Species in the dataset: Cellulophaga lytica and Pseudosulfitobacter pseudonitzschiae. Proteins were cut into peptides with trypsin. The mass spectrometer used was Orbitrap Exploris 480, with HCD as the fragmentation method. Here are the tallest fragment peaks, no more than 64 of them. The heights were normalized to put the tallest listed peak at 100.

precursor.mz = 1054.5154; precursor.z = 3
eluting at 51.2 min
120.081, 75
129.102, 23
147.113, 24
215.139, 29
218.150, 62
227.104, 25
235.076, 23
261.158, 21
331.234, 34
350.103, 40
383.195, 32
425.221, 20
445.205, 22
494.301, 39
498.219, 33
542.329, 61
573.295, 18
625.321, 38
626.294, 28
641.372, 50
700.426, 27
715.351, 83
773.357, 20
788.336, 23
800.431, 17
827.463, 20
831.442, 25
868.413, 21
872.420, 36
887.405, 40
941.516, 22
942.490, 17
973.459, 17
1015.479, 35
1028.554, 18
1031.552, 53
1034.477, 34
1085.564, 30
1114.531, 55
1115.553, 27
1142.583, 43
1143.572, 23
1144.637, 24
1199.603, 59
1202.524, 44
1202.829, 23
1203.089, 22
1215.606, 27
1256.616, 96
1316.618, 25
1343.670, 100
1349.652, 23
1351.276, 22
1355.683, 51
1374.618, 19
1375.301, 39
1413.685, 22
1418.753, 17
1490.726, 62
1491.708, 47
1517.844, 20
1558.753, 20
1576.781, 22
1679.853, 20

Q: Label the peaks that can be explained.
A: [(147.11, "y1"), (218.15, "y2"), (331.23, "y3"), (494.30, "y4"), (641.37, "y5"), (827.46, "y7"), (941.52, "y8"), (1028.55, "y9"), (1085.56, "y10"), (1142.58, "y11"), (1199.60, "y12"), (1256.62, "y13"), (1343.67, "y14"), (1490.73, "y15"), (625.32, "b6"), (868.41, "b8"), (1015.48, "b9"), (1114.53, "b10"), (1215.61, "b11"), (1558.75, "b15"), (129.10, "y1-H2O"), (1203.09, "y24-NH3^2+"), (215.14, "a2"), (227.10, "int. PE"), (261.16, "int. IF"), (383.20, "int. PEGV"), (498.22, "int. PEGVD"), (120.08, "F immonium")]

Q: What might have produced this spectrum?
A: ELPEGVDQFVTGTANIFSGGGGSNSVFYIAK (0.90)